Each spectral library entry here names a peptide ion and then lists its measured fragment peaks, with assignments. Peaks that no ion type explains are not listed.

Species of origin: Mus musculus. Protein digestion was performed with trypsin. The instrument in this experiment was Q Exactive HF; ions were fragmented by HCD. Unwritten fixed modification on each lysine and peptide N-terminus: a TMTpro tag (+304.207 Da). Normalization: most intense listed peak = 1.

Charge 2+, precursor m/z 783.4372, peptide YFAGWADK
468.279 <1.000> (b1)
451.321 <0.935> (y1)
615.349 <0.657> (b2)
305.215 <0.579> (tag ion)
637.387 <0.563> (y3)
880.489 <0.520> (y5)
743.408 <0.518> (b4)
440.284 <0.476> (a1)
686.386 <0.469> (b3)
1115.553 <0.421> (b7)
566.349 <0.405> (y2)
901.493 <0.352> (a5)
929.489 <0.313> (b5)
1098.594 <0.297> (y7)
951.526 <0.291> (y6)
587.353 <0.230> (a2)
1000.524 <0.199> (b6)
823.467 <0.190> (y4)
658.391 <0.114> (a3)
159.092 <0.070> (imm W)
136.076 <0.032> (imm Y)
Conf.: 0.99

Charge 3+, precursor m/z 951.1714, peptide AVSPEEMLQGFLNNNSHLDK
451.322 <1.000> (y1)
562.354 <0.837> (b3)
917.494 <0.792> (b6)
566.349 <0.521> (y2)
1048.537 <0.458> (b7)
305.215 <0.381> (tag ion)
475.322 <0.361> (b2)
788.452 <0.321> (b5)
816.494 <0.315> (y4)
104.054 <0.291> (imm M)
110.072 <0.278> (imm H)
679.433 <0.262> (y3)
376.253 <0.249> (b1)
1161.621 <0.243> (b8)
903.524 <0.223> (y5)
120.081 <0.222> (imm F)
1289.673 <0.186> (b9)
356.147 <0.122> (int. PEE)
1131.610 <0.116> (y7)
227.103 <0.108> (int. PE)
781.918 <0.103> (y11++)
623.333 <0.085> (y8++)
1562.826 <0.085> (y11)
1030.516 <0.077> (b7-H2O)
893.979 <0.077> (y13-NH3++)
1245.651 <0.074> (y8)
1358.738 <0.071> (y9)
945.491 <0.068> (prec-NH3+++)
102.056 <0.063> (imm E)
Conf.: 0.99

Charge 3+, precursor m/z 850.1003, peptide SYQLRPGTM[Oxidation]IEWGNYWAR
828.766 <1.000> (prec-CH4SO+++)
175.120 <0.394> (y1)
952.446 <0.300> (y7)
159.092 <0.284> (imm W)
1532.733 <0.269> (y13-CH4SO)
683.371 <0.181> (b3)
136.076 <0.180> (imm Y)
476.782 <0.155> (b5++)
935.530 <0.130> (b5-NH3)
1194.573 <0.113> (y9)
766.366 <0.108> (y6)
1081.488 <0.099> (y8)
555.312 <0.092> (b2)
392.247 <0.084> (b1)
415.210 <0.079> (y3-NH3)
1178.580 <0.076> (b17-H2O++)
977.497 <0.069> (b14++)
112.088 <0.068> (imm R-NH3)
798.925 <0.067> (b11++)
158.093 <0.064> (y1-NH3)
796.461 <0.059> (b4)
246.157 <0.059> (y2)
229.130 <0.056> (y2-NH3)
432.237 <0.053> (y3)
1277.610 <0.050> (y10-CH4SO)
595.301 <0.047> (y4)
1143.074 <0.040> (b16-H2O++)
935.420 <0.039> (y7-NH3)
692.318 <0.037> (y5-NH3)
157.109 <0.035> (y1-H2O)
Conf.: 0.98